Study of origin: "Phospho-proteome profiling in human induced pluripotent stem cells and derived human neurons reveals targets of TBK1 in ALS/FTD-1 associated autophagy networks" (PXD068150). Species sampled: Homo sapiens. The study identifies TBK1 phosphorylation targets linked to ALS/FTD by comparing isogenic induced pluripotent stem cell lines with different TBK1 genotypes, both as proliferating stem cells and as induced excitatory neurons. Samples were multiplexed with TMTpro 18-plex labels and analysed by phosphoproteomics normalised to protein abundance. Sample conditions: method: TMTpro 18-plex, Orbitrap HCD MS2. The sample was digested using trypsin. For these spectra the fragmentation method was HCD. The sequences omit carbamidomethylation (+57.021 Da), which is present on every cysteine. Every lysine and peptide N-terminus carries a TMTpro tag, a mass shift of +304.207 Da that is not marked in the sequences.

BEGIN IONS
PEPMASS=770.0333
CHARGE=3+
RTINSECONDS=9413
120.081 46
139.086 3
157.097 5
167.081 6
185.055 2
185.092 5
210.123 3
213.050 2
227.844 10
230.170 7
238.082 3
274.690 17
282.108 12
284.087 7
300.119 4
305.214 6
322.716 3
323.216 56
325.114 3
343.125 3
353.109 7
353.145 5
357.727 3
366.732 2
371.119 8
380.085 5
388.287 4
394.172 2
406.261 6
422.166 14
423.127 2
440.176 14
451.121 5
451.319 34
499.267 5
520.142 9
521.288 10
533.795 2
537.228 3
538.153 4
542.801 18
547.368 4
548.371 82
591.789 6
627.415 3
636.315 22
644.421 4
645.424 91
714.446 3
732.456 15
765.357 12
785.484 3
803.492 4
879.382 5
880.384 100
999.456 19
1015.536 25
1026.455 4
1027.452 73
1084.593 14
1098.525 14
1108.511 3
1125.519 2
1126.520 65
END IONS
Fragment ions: 120.08 (imm F), 157.10 (SP-CO internal), 167.08 (SP-H2O internal), 185.09 (SP internal), 274.69 (y2++), 305.21 (tag ion), 323.22 (y3++), 357.73 (y4-H2O++), 366.73 (y4++), 380.09 (PS[Phospho]D internal), 406.26 (b1), 451.12 (PS[Phospho]DA internal), 451.32 (y1), 521.29 (b2), 538.15 (PS[Phospho]DAS internal), 542.80 (y8-H3PO4++), 548.37 (y2), 591.79 (y8++), 627.42 (y3-H2O), 636.32 (b3), 645.42 (y3), 714.45 (y4-H2O), 732.46 (y4), 765.36 (b4), 785.48 (y5-H2O), 803.49 (y5), 880.38 (b5), 999.46 (a6), 1027.45 (b6), 1084.59 (y8-H3PO4), 1098.53 (a7), 1108.51 (b7-H2O), 1126.52 (b7)
Ranked matches:
- TDDEDFVPS[Phospho]DASPPK: 98%
Chemical formula: C85[13C]14H153N18[15N]4O38P
Intensity explained: 81%
Backbone bonds with an ion: 12 of 14
Measured neutral mass: 2307.078 Da
Residues the ladder does not order: P8-D10